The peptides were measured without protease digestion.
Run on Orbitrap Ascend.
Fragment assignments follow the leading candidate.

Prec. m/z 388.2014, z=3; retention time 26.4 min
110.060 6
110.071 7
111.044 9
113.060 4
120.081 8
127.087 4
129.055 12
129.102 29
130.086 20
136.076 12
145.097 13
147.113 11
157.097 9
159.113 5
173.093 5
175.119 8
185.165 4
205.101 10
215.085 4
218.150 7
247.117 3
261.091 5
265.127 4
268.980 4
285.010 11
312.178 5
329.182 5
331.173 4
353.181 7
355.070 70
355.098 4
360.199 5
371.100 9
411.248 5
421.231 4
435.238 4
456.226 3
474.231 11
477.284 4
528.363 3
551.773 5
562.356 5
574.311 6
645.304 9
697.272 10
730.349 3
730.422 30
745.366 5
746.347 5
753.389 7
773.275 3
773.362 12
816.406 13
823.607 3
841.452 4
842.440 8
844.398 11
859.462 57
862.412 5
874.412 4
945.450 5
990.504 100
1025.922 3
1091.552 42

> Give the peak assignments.
| m/z | ion |
|---|---|
| 129.102 | y1-H2O |
| 130.086 | y1-NH3 |
| 145.097 | a2 |
| 147.113 | y1 |
| 173.093 | b2 |
| 218.150 | y2 |
| 261.091 | internal-ME |
| 329.182 | y3-NH3 |
| 421.231 | y7-H2O(2+) |
| 730.422 | y6 |
| 841.452 | y7-H2O |
| 842.440 | y7-NH3 |
| 859.462 | y7 |
| 945.450 | b8 |
| 990.504 | y8 |
| 1091.552 | y9 |

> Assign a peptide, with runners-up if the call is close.
1. ATMELRDQAK - 0.99

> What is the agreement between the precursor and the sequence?
The error is +1.0 ppm, given a calculated m/z of 388.2010.

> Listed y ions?
y1, y2, y6, y7, y8 and y9.

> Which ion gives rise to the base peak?
The peak at m/z 990.504 belongs to y8, i.e. the last 8 residues (MELRDQAK), charge 1+.

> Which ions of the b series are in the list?
b2 and b8.